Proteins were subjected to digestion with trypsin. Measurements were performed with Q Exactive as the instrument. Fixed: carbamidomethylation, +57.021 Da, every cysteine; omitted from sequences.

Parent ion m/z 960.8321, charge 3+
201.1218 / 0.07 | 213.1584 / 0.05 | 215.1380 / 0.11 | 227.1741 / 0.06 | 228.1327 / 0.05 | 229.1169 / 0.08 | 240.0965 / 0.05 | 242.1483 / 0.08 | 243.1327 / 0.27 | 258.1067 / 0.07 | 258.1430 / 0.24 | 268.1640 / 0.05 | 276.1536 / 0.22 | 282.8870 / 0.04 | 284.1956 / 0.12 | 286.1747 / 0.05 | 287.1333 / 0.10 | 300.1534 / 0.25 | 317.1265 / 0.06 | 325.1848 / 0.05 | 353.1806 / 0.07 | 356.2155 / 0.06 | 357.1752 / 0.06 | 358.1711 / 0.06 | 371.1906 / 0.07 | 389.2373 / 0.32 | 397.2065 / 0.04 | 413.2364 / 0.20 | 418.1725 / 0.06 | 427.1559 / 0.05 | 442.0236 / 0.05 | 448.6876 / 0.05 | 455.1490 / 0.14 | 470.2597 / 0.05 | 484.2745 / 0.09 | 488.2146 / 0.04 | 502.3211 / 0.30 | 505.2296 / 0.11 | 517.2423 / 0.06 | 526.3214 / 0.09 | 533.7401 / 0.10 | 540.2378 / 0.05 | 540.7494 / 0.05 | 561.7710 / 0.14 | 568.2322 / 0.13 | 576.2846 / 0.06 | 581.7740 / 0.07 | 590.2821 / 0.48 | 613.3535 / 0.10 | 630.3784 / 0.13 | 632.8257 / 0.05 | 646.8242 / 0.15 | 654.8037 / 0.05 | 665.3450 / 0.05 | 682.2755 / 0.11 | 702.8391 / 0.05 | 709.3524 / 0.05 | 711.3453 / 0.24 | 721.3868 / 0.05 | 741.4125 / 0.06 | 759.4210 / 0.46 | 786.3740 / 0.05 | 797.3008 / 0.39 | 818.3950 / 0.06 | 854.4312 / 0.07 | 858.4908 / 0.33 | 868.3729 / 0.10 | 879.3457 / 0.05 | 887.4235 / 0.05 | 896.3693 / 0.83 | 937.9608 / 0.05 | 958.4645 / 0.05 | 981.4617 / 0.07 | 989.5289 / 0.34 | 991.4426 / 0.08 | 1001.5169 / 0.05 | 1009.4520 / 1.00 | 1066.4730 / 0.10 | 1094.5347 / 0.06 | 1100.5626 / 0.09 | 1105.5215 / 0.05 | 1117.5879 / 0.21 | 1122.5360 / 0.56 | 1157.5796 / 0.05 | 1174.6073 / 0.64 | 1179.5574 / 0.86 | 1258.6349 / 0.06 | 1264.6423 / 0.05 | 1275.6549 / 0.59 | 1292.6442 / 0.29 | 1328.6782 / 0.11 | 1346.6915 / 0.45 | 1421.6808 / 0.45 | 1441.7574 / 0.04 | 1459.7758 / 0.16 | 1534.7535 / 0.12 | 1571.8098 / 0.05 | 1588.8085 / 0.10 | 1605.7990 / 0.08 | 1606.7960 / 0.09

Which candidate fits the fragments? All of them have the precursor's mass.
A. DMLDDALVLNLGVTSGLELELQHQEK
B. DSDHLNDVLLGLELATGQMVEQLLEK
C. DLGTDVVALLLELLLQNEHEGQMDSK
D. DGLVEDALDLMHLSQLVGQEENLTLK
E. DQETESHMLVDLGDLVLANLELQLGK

B, sequence DSDHLNDVLLGLELATGQMVEQLLEK.

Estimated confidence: 90%
Explained peaks:
276.1536 → y2 +EK
389.2373 → y3 +L
502.3211 → y4 +L
630.3784 → y5 +Q
759.4210 → y6 +E
858.4908 → y7 +V
989.5289 → y8 +M
1117.5879 → y9 +Q
1174.6073 → y10 +G
1275.6549 → y11 +T
1346.6915 → y12 +A
1459.7758 → y13 +L
1588.8085 → y14 +E
455.1490 → b4
568.2322 → b5 +L
682.2755 → b6 +N
797.3008 → b7 +D
896.3693 → b8 +V
448.6876 → b8 2+
1009.4520 → b9 +L
505.2296 → b9 2+
1122.5360 → b10 +L
561.7710 → b10 2+
1179.5574 → b11 +G
590.2821 → b11 2+
1292.6442 → b12 +L
646.8242 → b12 2+
1421.6808 → b13 +E
711.3453 → b13 2+
1534.7535 → b14 +L
1605.7990 → b15 +A
258.1430 → y2-H2O
613.3535 → y5-NH3
741.4125 → y6-H2O
1100.5626 → y9-NH3
1157.5796 → y10-NH3
1258.6349 → y11-NH3
1328.6782 → y12-H2O
1441.7574 → y13-H2O
721.3868 → y13-H2O 2+
879.3457 → b8-NH3
991.4426 → b9-H2O
581.7740 → b11-NH3 2+
937.9608 → b18-NH3 2+
427.1559 → a4
540.2378 → a5
868.3729 → a8
981.4617 → a9
1094.5347 → a10
1264.6423 → a12
201.1218 → int(VE-CO)
213.1584 → int(VL)
215.1380 → int(LE-CO)
227.1741 → int(LL)
228.1327 → int(LN)
229.1169 → int(VE)
240.0965 → int(EQ-H2O)
242.1483 → int(QL)
243.1327 → int(LE)
258.1067 → int(EQ)
268.1640 → int(LAT-H2O)
284.1956 → int(LLG)
286.1747 → int(LAT)
287.1333 → int(TGQ)
300.1534 → int(GLE)
317.1265 → int(GQM)
353.1806 → int(EQL-H2O)
356.2155 → int(LEL)
357.1752 → int(VEQ)
358.1711 → int(ATGQ)
371.1906 → int(EQL)
413.2364 → int(LGLE)
418.1725 → int(TGQM)
470.2597 → int(VEQL)
484.2745 → int(EQLL)
488.2146 → int(QMVE)
1606.7960 → b15 isotope